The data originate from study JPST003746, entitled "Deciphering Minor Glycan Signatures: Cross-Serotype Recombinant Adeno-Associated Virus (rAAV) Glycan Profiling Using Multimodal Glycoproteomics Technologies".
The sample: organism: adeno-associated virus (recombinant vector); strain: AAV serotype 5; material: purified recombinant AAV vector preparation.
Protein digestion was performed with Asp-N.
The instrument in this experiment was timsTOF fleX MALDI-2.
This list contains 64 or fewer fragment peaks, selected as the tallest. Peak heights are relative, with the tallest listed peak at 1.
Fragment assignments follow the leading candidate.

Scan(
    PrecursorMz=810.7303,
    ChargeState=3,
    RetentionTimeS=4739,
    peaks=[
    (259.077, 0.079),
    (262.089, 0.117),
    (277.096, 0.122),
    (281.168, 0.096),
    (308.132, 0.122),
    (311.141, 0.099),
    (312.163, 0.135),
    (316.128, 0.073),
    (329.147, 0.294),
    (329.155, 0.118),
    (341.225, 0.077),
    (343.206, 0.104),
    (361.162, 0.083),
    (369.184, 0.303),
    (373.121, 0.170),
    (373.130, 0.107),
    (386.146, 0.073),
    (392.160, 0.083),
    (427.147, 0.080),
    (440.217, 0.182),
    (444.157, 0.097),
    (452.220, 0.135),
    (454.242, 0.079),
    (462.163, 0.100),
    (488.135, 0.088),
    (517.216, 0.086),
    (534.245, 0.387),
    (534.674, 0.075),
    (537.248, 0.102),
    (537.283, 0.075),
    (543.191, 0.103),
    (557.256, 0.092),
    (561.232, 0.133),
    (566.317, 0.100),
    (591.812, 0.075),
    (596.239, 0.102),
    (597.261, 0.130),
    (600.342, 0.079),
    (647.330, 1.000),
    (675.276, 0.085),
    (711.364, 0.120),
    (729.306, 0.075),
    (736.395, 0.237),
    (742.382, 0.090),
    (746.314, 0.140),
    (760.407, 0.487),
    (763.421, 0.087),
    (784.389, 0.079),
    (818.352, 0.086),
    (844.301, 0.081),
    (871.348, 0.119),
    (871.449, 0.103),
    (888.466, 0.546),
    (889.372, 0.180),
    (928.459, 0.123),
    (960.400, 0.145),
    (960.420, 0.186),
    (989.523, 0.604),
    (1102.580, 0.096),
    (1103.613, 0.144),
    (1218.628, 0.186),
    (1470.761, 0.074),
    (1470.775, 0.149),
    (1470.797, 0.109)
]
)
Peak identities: [(311.141, "b3-H2O"), (329.147, "b3"), (462.163, "internal EM[+15.9949]NA"), (517.216, "y4-NH3"), (534.245, "y4"), (557.256, "b5"), (647.330, "y5"), (760.407, "y6"), (871.348, "b8-H2O"), (871.449, "y7-NH3"), (888.466, "y7"), (889.372, "b8"), (928.459, "y17-H2O++"), (960.400, "b9"), (989.523, "y8"), (1470.775, "y13")]
ID: DVNVEM[+15.9949]NAAPGVDLTQLLNNMR (confidence 90%)
Formula: C100H168N30O36S2; Theoretical neutral mass: 2429.1679 Da; Precursor error: +0.5 ppm; Residues the ladder does not order: D1-N3, V4-E5, M6-A8, P10-L14, N19-R22